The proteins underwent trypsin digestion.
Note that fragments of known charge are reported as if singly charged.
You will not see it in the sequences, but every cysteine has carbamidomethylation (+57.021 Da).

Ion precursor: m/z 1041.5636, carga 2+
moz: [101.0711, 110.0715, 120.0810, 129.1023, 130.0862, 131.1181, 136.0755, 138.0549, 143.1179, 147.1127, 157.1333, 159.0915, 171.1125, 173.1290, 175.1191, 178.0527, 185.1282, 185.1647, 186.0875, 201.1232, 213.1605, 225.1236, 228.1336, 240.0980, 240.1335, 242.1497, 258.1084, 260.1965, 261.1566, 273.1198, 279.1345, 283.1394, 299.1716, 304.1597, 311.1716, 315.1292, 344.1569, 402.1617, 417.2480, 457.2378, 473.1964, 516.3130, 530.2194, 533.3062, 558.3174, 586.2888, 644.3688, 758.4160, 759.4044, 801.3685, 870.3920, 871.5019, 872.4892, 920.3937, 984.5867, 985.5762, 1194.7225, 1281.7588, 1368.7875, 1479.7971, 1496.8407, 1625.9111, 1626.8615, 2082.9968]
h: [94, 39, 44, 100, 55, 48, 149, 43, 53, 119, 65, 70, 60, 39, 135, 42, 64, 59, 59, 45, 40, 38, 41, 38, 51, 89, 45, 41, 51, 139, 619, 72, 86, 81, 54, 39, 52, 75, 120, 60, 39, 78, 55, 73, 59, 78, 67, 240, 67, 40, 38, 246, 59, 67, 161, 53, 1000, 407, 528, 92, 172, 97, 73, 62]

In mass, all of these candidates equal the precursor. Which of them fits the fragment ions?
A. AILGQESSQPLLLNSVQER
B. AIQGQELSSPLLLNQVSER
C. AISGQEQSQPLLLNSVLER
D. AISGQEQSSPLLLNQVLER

D; AISGQEQSSPLLLNQVLER.

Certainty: 99%
Labelled peaks:
- 1194.7225: y10+
- 1368.7875: y12+
- 1281.7588: y11+
- 871.5019: y7+
- 758.4160: y6+
- 1496.8407: y13+
- 984.5867: y8+
- 273.1198: int SGQ
- 175.1191: y1+
- 417.2480: y3+
- 1625.9111: y14+
- 101.0711: immonium Q
- 1479.7971: y13-NH3+
- 304.1597: y2+
- 586.2888: b6+
- 516.3130: y4+
- 402.1617: int SGQE
- 644.3688: y5+
- 157.1333: a2+
- 185.1282: b2+
- 457.2378: b5+
- 185.1647: int VL-CO
- 186.0875: int GQ
- 311.1716: b4-H2O+
- 258.1084: int QE
- 201.1232: int IS
- 228.1336: int LN
- 213.1605: int VL
- 801.3685: b8+
- 173.1290: int IS-CO
- 473.1964: int QEQS
- 315.1292: int GQE
- 240.0980: int QE-H2O
- 870.3920: b9-H2O+